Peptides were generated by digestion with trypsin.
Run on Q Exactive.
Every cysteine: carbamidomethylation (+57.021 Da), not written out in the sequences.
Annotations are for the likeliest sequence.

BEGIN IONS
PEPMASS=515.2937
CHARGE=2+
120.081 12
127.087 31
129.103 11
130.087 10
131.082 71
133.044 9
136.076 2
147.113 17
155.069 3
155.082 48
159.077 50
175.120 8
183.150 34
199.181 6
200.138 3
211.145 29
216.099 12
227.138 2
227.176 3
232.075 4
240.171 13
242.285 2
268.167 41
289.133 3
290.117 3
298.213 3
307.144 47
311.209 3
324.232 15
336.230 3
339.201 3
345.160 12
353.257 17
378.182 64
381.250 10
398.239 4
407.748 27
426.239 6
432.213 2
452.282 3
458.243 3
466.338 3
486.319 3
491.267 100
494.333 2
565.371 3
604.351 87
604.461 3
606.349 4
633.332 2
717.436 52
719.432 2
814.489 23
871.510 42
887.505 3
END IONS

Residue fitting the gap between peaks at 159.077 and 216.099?
That is a gap of 57.022, so it matches glycine (G) (residue mass 57.021).

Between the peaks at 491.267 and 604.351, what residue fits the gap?
A residue mass of 113.084, that of leucine or isoleucine (L/I), matches the observed gap of 113.084.

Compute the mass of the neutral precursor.
1028.573 Da, obtained as 2 × (m/z − 1.00728).

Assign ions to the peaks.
{"147.113": "y1 +K", "307.144": "y2 +C", "378.182": "y3 +A", "491.267": "y4 +I", "604.351": "y5 +I", "717.436": "y6 +L", "814.489": "y7 +P", "407.748": "y7 2+", "871.510": "y8 +G", "159.077": "b2 +SA", "216.099": "b3 +G", "426.239": "b5 +PL", "129.103": "y1-H2O", "130.087": "y1-NH3", "289.133": "y2-H2O", "290.117": "y2-NH3", "131.082": "a2", "398.239": "a5", "127.087": "int GP-CO", "155.082": "int GP", "183.150": "int PL-CO", "199.181": "int LI-CO", "211.145": "int PL", "227.176": "int LI", "232.075": "int AC", "268.167": "int GPL", "298.213": "int IIA", "324.232": "int PLI", "339.201": "int AGPL", "345.160": "int IAC", "381.250": "int GPLI", "458.243": "int IIAC", "133.044": "immonium C(cam)"}

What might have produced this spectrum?
* SAGPLIIACK [secure, 99%]

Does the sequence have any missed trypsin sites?
None were missed.

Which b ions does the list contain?
b2, b3 and b5.

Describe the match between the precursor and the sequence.
Calculated m/z: 515.2917; error: +3.9 ppm.

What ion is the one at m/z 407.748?
The peak at m/z 407.748 is assigned to y7 2+, which represents the last 7 residues (PLIIACK), charge 2+.